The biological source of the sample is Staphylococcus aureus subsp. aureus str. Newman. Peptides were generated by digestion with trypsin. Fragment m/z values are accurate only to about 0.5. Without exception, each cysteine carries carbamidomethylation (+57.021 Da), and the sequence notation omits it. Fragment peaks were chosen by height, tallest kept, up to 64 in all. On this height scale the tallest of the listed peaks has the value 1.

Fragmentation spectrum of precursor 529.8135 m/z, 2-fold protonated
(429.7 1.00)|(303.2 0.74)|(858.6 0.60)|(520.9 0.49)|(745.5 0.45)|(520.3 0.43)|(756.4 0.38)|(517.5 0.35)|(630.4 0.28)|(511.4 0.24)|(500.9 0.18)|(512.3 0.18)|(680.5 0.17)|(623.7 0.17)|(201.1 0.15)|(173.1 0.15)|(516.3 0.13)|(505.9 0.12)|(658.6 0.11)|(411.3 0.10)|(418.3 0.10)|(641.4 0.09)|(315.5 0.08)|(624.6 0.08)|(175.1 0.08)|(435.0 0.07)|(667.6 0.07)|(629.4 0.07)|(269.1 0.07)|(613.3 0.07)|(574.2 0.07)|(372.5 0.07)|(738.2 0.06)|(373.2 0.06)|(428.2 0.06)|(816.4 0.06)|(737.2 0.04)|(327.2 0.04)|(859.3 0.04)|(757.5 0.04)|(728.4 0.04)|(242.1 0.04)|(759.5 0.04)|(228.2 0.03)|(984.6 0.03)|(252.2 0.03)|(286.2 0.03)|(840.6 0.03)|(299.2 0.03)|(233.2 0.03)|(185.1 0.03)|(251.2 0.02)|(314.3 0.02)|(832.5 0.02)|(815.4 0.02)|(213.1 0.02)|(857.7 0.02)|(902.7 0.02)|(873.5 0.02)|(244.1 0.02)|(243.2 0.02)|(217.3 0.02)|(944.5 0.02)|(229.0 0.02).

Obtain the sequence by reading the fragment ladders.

The precursor sits at m/z 529.8135 with charge 2+, so the neutral mass is 1057.612 Da.

Start at 19.018 (water plus a proton) and follow the y series from the C-terminus:
y1 175.1: +156.1 = R
y2 303.2: +128.1 = K/Q
y3 418.3: +115.1 = D
y4 517.5: +99.2 = V
y5 630.4: +112.9 = L/I
y6 745.5: +115.1 = D
y7 858.6: +113.1 = L/I
Remainder from the last y ion to MH+: 200.0 = a gap, perhaps A + E, or L/I + S, or T + V

From a start of one proton (1.007), the b ions read from the N-terminal end:
b2 201.1: +200.1 = a gap, perhaps A + E, or L/I + S, or T + V
b3 314.3: +113.2 = L/I
b ion 641.4: +327.1 = a gap that this step does not resolve
b ion 756.4: +115.0 = D
The last b ion falls 284.2 short of MH+ minus water, which corresponds to a gap, perhaps F + H, or H + M(+15.99), or K/Q + R

That gives [200.1 Da]LDLVD(K/Q)R; these steps do not settle the rest. I and L are not distinguished.

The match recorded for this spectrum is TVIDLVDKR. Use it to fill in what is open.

200.1: TV, 200.116 by calculation
The whole peptide comes to 1057.613 Da, against 1057.612 measured.

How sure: almost certain, 99%
Peak annotations: {"y7++": 429.7, "y2+": 303.2, "y7+": 858.6, "prec-H2O++": 520.9, "y6+": 745.5, "b7+": 756.4, "y4+": 517.5, "y5+": 630.4, "b2+": 201.1, "a2+": 173.1, "b4-H2O+": 411.3, "y3+": 418.3, "b6+": 641.4, "y1+": 175.1, "y6++": 373.2, "b7+ 13C": 757.5, "y7-H2O+": 840.6, "b3+": 314.3}